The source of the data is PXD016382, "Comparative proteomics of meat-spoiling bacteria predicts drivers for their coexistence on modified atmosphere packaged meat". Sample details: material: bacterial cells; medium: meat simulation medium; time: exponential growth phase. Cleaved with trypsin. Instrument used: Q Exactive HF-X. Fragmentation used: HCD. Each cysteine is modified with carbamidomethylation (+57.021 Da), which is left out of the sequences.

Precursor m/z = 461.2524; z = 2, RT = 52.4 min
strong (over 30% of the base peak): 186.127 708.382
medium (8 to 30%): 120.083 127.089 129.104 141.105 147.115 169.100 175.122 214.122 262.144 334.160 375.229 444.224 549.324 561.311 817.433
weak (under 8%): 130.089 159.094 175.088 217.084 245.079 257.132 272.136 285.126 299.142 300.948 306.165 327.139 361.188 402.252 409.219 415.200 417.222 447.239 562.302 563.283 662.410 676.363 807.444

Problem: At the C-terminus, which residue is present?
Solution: Lysine, K.

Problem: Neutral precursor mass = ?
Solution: Evaluating 2 × (m/z − 1.00728) gives 920.490 Da.

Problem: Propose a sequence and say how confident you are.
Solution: NVFWLDK
Match probability: 99%

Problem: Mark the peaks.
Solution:
120.083 → immonium F
129.104 → y(1)-H2O
130.089 → y(1)-NH3
147.115 → y(1)
159.094 → immonium W
186.127 → a(2)
214.122 → b(2)
262.144 → y(2)
306.165 → internal-FW-CO
334.160 → internal-FW
375.229 → y(3)
561.311 → y(4)
708.382 → y(5)

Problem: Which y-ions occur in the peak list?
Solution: y1, y2, y3, y4 and y5.